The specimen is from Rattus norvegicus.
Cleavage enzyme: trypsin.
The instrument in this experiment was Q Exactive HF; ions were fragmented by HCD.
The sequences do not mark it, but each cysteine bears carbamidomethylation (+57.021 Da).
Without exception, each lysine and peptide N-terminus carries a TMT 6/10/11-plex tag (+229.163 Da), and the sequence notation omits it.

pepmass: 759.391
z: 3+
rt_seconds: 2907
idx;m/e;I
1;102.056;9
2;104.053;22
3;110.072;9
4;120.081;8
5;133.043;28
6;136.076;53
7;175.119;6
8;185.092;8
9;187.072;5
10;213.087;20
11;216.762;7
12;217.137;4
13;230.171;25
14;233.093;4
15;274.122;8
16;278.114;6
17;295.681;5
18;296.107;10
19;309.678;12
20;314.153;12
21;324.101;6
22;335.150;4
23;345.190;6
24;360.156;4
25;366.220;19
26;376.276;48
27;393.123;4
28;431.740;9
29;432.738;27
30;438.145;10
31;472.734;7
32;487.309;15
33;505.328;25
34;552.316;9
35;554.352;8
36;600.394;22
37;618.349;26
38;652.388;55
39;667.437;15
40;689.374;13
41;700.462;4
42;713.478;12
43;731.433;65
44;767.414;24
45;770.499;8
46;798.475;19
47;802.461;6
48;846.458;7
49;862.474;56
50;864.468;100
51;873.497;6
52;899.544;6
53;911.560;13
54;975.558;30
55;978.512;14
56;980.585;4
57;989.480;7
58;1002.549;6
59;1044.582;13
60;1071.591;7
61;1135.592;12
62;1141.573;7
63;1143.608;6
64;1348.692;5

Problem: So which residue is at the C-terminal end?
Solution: Lysine (K).

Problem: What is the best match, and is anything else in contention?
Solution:
#1 M(+15.99)QLIMLCYNPDFEK	99%

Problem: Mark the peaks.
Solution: 376.276 y_1, 652.388 y_3, 767.414 y_4, 864.468 y_5, 432.738 y_5++, 978.512 y_6, 1141.573 y_7, 618.349 b_3, 731.433 b_4, 862.474 b_5, 975.558 b_6, 1135.592 b_7, 487.309 y_2-H2O, 846.458 y_5-H2O, 554.352 b_3-CH4SO, 667.437 b_4-CH4SO, 798.475 b_5-CH4SO, 911.560 b_6-CH4SO, 1071.591 b_7-CH4SO, 1348.692 b_9-CH4SO, 185.092 int. PD-CO, 213.087 int. PD, 274.122 int. LC, 278.114 int. YN, 296.107 int. CY-CO, 324.101 int. CY, 360.156 int. PDF, 438.145 int. CYN, 102.056 Imm-E, 104.053 Imm-M, 120.081 Imm-F, 133.043 Imm-C(cam), 136.076 Imm-Y, 230.171 whole tag

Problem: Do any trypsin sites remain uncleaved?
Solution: No missed sites.